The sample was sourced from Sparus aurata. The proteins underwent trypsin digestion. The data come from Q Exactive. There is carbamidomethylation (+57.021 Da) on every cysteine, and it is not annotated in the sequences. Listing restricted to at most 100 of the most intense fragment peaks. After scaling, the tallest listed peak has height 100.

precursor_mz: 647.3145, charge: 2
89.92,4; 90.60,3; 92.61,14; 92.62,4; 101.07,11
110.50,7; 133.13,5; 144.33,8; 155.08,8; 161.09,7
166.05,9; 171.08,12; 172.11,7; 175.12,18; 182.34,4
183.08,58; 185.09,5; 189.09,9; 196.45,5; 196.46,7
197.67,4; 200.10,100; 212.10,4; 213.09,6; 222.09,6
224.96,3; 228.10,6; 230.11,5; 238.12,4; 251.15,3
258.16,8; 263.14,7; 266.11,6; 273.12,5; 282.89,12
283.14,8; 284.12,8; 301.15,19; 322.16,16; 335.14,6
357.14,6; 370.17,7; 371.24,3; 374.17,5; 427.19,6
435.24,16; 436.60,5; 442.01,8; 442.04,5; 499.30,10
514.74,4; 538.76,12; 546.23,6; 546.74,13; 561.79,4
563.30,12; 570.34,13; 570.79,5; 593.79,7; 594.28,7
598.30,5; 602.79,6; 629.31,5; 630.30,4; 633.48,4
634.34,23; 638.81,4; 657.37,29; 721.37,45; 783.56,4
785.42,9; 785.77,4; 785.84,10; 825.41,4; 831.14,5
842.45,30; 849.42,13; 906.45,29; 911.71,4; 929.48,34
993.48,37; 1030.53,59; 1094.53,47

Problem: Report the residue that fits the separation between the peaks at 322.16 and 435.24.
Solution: Taking the difference yields 113.08, in agreement with leucine or isoleucine (L/I), residue mass 113.08.

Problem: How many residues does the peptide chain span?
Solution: Residues: 12.

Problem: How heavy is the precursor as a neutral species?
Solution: 1292.614 Da = 2 × (m/z − 1.00728).

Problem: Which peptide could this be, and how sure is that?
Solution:
- AQTSGQSAQIM(+15.99)R - 99%

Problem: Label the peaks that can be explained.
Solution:
- 101.07: Imm-Q
- 161.09: internal-TS-CO
- 171.08: internal-TS-H2O
- 172.11: a2
- 175.12: y1
- 183.08: b2-NH3
- 189.09: internal-TS
- 200.10: b2
- 212.10: internal-QT-H2O
- 230.11: internal-QT
- 258.16: y2-CH4SO
- 273.12: internal-SGQ
- 283.14: b3-H2O
- 284.12: b3-NH3
- 301.15: b3
- 322.16: y2
- 370.17: b4-H2O
- 371.24: y3-CH4SO
- 374.17: internal-QTSG
- 427.19: b5-H2O
- 435.24: y3
- 499.30: y4-CH4SO
- 538.76: y10-H2O++
- 563.30: y4
- 570.34: y5-CH4SO
- 602.79: y11-H2O++
- 634.34: y5
- 657.37: y6-CH4SO
- 721.37: y6
- 785.42: y7-CH4SO
- 842.45: y8-CH4SO
- 849.42: y7
- 906.45: y8
- 929.48: y9-CH4SO
- 993.48: y9
- 1030.53: y10-CH4SO
- 1094.53: y10

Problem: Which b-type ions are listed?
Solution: b2 and b3.

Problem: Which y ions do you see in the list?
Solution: y1, y2, y3, y4, y5, y6, y7, y8, y9 and y10.